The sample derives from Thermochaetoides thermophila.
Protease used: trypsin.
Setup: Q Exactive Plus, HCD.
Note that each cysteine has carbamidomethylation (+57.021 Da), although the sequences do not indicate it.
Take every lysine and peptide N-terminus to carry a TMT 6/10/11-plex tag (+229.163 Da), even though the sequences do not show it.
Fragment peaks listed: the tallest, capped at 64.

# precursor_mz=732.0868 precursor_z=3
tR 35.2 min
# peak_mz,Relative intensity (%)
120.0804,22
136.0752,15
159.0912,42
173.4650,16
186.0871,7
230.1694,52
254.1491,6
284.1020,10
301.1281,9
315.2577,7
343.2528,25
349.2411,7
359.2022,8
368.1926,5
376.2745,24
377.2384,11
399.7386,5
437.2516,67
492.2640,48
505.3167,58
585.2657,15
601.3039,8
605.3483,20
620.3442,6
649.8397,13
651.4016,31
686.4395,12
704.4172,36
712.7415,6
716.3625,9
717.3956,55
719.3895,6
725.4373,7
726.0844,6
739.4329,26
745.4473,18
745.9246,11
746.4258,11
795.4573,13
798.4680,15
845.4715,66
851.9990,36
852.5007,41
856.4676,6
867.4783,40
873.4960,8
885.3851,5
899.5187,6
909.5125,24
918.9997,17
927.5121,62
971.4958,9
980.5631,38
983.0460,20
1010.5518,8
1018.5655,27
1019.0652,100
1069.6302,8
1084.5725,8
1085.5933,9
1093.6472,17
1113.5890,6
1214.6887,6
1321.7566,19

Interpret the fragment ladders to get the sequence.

The precursor's neutral mass is 2193.239 Da, given m/z 732.0868 and charge 3+.

y series, reading in from the C-terminus, initial value water plus a proton (19.018):
y1 376.2745: +357.2567 = K(+229.16)
y2 505.3167: +129.0422 = E
y3 620.3442: +115.0275 = D
y4 717.3956: +97.0514 = P
y5 873.4960: +156.1004 = R
y(n) 1214.6887: +341.1927 = an unread stretch
Subtracting the last y ion from MH+: 979.56 = an unread stretch

b ions: N-terminus first, starting mass one proton (1.007):
b1 377.2384: +376.2311 = F with the terminal +229.16
b2 492.2640: +115.0256 = D
b3 605.3483: +113.0843 = L/I
b4 704.4172: +99.0689 = V
b5 867.4783: +163.0611 = Y
b6 980.5631: +113.0848 = L/I
b7 1093.6472: +113.0841 = L/I
b9 1321.7566: +228.1094 = a gap consistent with D + L/I, or E + V, or M + P

Putting the steps together: FDLVYLL<gap 228.1094>RPDEK. This is not a full sequence. L stands for leucine or isoleucine, which have the same mass.

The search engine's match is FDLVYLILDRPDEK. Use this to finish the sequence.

Gap 228.1094 -> LD (228.111)
Whole peptide: calculated 2193.245 Da, measured 2193.239.

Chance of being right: 99%
Matched peaks:
- imm(F), 120.0804
- imm(Y), 136.0752
- whole tag, 230.1694
- a1, 349.2411
- y4++, 359.2022
- y1, 376.2745
- b1, 377.2384
- y5++, 437.2516
- b2, 492.2640
- y2, 505.3167
- b3, 605.3483
- y3, 620.3442
- b4, 704.4172
- y4, 717.3956
- prec-H2O+++, 726.0844
- b10++, 739.4329
- y10++, 745.9246
- y10++ isotope, 746.4258
- y11++, 795.4573
- b12++, 845.4715
- y12++, 851.9990
- y12++ isotope, 852.5007
- y5-NH3, 856.4676
- b5, 867.4783
- y5, 873.4960
- y13++, 909.5125
- y6-NH3, 971.4958
- b6, 980.5631
- y7-NH3, 1084.5725
- b7, 1093.6472
- y8, 1214.6887
- b9, 1321.7566